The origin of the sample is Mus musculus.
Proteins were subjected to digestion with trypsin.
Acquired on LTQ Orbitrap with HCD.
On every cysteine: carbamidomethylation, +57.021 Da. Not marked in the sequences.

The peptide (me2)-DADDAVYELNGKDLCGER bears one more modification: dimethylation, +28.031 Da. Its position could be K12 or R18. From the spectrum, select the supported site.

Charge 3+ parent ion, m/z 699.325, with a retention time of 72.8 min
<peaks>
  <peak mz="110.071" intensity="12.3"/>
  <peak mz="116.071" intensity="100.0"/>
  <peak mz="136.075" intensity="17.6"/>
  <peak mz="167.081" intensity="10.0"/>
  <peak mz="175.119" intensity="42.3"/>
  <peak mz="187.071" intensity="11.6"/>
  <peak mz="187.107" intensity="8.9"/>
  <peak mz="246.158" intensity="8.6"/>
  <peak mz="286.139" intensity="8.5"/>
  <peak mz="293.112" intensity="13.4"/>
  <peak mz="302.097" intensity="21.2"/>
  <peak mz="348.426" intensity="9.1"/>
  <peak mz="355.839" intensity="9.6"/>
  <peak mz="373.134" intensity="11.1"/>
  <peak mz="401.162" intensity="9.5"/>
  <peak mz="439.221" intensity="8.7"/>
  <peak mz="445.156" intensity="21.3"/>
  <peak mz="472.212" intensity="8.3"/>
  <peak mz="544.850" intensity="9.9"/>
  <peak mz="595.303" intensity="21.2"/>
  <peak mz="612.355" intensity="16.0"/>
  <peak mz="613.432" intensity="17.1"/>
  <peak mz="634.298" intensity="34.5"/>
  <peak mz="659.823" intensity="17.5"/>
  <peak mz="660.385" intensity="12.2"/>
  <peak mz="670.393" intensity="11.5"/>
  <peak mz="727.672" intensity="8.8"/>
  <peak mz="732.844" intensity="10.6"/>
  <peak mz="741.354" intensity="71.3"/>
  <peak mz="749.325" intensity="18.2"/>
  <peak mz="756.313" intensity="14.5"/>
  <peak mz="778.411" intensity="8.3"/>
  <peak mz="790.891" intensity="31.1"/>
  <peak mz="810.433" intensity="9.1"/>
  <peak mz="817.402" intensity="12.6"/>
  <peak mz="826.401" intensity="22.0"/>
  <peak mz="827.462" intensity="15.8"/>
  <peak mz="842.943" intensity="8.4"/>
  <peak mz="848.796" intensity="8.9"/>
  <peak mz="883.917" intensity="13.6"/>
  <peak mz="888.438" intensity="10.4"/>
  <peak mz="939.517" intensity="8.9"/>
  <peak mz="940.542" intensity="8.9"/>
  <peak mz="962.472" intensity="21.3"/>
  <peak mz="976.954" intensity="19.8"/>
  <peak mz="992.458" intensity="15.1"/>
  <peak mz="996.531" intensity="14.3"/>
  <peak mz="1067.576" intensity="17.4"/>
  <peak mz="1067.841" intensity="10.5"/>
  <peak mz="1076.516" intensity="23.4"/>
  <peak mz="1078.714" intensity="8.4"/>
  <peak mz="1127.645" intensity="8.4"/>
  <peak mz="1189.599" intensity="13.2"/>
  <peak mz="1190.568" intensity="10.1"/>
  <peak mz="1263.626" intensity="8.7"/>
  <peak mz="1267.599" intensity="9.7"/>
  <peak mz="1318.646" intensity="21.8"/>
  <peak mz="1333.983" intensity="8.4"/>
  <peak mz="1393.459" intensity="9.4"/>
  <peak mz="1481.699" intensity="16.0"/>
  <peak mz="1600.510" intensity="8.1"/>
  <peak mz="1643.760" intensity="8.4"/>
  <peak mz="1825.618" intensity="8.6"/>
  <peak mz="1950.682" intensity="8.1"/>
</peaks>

The ion evidence from y_1 at 175.119, y_5 at 634.298 and y_6 at 749.325 matches a modified K12 and not a modification on R18. site: K12 | peptide: (me2)-DADDAVYELNGK(me2)DLCGER.

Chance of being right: 0.90
Fragment matches:
116.071  a_1
136.075  Imm-Y
175.119  y_1
187.071  internal AD
187.107  a_2
286.139  internal DAV
293.112  internal YE
302.097  internal ADD
373.134  internal ADDA
445.156  b_4
595.303  y_10 2+
634.298  y_5
659.823  y_11 2+
732.844  y_12-NH3 2+
741.354  y_12 2+
749.325  y_6
790.891  y_13 2+
817.402  y_14-H2O 2+
826.401  y_14 2+
883.917  y_15 2+
962.472  y_8
976.954  y_17 2+
1076.516  y_9
1189.599  y_10
1318.646  y_11
1481.699  y_12